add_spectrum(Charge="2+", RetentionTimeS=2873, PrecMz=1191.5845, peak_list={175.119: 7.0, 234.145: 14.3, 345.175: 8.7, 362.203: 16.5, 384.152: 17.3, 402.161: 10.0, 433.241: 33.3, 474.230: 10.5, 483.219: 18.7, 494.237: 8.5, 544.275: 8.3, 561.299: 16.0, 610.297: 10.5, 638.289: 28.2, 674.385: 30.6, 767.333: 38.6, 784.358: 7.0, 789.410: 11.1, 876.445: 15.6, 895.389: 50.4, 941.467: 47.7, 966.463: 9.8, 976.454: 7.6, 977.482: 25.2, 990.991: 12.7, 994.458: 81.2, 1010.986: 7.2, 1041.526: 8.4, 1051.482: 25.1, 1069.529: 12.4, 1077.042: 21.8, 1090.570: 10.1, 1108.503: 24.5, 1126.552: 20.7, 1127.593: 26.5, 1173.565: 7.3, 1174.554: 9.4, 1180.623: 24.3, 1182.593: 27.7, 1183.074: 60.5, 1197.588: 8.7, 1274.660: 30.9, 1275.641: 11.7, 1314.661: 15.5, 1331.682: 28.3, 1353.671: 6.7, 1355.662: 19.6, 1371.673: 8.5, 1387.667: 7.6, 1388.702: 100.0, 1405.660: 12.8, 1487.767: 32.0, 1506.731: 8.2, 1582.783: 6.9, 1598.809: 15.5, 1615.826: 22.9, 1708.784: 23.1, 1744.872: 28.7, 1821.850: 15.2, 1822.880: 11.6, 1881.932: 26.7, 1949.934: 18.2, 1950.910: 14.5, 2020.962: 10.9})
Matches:
- N[Deamidated]NATVHEQVGGPSLTSDLQAQSK | 85%
- NN[Deamidated]ATVHEQVGGPSLTSDLQAQSK | 10%
Same sequence; the site is what is uncertain.
Mods: deamidation on N1 | Calculated monoisotopic mass: 2381.1459 Da | Mass error: +3.6 ppm | Explained intensity: 81% | Source protein: Vitronectin (VTN, P04004) | Location: 85-107 | Stretches of unproven order: N1-N2, P12-S13, S22-K23
Peaks accounted for under the best match:
234.145 → y2
345.175 → y3-NH3
362.203 → y3
384.152 → b4-H2O
402.161 → b4
433.241 → y4
483.219 → b5-H2O
494.237 → VHEQ internal
544.275 → y5-NH3
561.299 → y5
610.297 → a6
638.289 → b6
674.385 → y6
767.333 → b7
789.410 → y7
876.445 → y8
895.389 → b8
941.467 → y18 2+
966.463 → b19-H2O 2+
976.454 → b9-H2O
977.482 → y9
994.458 → b9
1010.986 → b20 2+
1041.526 → y20 2+
1051.482 → b10
1077.042 → y21 2+
1090.570 → y10
1108.503 → b11
1183.074 → parent-NH3 2+
1274.660 → y12
1314.661 → y13-NH3
1331.682 → y13
1371.673 → y14-NH3
1387.667 → b14-H2O
1388.702 → y14
1405.660 → b14
1487.767 → y15
1506.731 → b15
1598.809 → y16-NH3
1615.826 → y16
1708.784 → b17
1744.872 → y17
1821.850 → b18
1881.932 → y18
1949.934 → b19
2020.962 → b20

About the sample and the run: Organism of origin: Homo sapiens. Recorded for this sample: material: lung tissue; clinical group: lung adenocarcinoma tumor; method: nanoLC-MS/MS, Q Exactive Plus, data-dependent, label-free. Proteolysis: trypsin. The experiment used HCD for fragmentation.